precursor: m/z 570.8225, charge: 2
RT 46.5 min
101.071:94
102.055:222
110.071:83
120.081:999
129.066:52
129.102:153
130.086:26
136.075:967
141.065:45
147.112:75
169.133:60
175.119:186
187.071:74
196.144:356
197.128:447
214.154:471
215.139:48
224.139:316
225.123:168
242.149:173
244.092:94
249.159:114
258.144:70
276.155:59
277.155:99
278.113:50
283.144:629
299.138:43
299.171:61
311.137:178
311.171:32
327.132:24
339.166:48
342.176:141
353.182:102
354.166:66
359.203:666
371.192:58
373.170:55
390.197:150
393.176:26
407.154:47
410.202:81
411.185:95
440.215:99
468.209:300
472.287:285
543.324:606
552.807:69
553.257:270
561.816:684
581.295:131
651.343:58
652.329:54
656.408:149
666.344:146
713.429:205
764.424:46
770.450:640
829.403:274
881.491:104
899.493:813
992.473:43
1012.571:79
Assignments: 175.119 is y1 +R; 359.203 is y3 +PS; 472.287 is y4 +L; 543.324 is y5 +A; 656.408 is y6 +L; 713.429 is y7 +G; 770.450 is y8 +G; 899.493 is y9 +E; 1012.571 is y10 +L; 242.149 is b2 +QL; 371.192 is b3 +E; 342.176 is y3-NH3; 224.139 is b2-H2O; 225.123 is b2-NH3; 353.182 is b3-H2O; 354.166 is b3-NH3; 410.202 is b4-H2O; 411.185 is b4-NH3; 468.209 is b5-NH3; 581.295 is b6-NH3; 651.343 is b7-H2O; 652.329 is b7-NH3; 764.424 is b8-H2O; 101.071 is a1; 214.154 is a2; 561.816 is parent-H2O++; 187.071 is EG internal; 244.092 is EGG internal; 299.171 is GGLA internal; 102.055 is immonium E
Top hit: QLEGGLALPSR
Reliability: confident
Mods: none | Chemical formula: C49H85N15O16 | Calculated monoisotopic mass: 1139.6299 Da | Share of listed intensity explained: 55% | Neutral mass: 1139.630 Da

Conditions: Taxon: Homo sapiens. Conditions of this sample: material: ejaculated spermatozoa. Protease: trypsin. Fragmentation | HCD.